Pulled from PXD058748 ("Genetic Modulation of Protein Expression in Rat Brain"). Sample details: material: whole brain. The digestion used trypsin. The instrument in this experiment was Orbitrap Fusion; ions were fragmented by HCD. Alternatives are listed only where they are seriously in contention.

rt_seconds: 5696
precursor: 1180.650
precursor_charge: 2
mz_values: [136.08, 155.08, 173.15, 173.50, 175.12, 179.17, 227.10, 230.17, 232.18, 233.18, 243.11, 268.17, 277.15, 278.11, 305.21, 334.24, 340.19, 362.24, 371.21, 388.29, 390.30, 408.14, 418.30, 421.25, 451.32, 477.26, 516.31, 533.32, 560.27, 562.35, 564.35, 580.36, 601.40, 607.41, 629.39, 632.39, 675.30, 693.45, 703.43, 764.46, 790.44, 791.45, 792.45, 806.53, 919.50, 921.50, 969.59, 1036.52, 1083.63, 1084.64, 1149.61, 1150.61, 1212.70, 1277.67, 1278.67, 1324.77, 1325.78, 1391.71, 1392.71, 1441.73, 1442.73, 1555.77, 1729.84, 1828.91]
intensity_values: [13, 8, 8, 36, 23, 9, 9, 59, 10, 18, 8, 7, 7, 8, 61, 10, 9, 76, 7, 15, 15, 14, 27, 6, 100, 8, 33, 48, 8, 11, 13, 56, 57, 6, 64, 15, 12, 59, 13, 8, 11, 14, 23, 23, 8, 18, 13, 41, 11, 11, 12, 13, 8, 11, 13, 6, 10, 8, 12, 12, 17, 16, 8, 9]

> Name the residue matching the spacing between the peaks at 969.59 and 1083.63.
That is a gap of 114.04, so it matches asparagine (N) (residue mass 114.04).

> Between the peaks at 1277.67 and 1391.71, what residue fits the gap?
gap=114.04; residue=asparagine (N); residue mass=114.04

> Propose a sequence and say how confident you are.
[TMTpro]-GPGIYEDLQNYILEK[TMTpro]
P(correct): 0.99
Close rivals: none

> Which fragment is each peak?
451.32 (y1), 362.24 (b1), 629.39 (b4), 305.21 (cleaved tag), 693.45 (y3), 601.40 (a4), 580.36 (y2), 1036.52 (b7), 516.31 (b3), 792.45 (b5), 806.53 (y4), 921.50 (b6), 408.14 (int YED), 1278.67 (b9 13C), 136.08 (immonium Y), 1150.61 (b8 13C), 969.59 (y5), 1149.61 (b8), 675.30 (int PGIYED), 1392.71 (b10 13C), 562.35 (y2-H2O), 1084.64 (y6 13C), 1083.63 (y6), 1277.67 (b9), 334.24 (a1), 560.27 (int PGIYE), 243.11 (int QN), 764.46 (a5), 155.08 (int PG), 278.11 (int NY), 1391.71 (b10), 268.17 (int PGI), 277.15 (int IY), 1324.77 (y8)
Likely also present: [TMTpro]-LDVATDNFFQNPELYIR/2 at m/z 1180.12, with 175.12 (y1), 533.32 (b2), 564.35 (y4), 632.39 (b3), 703.43 (b4), 790.44 (y6), 919.50 (b6)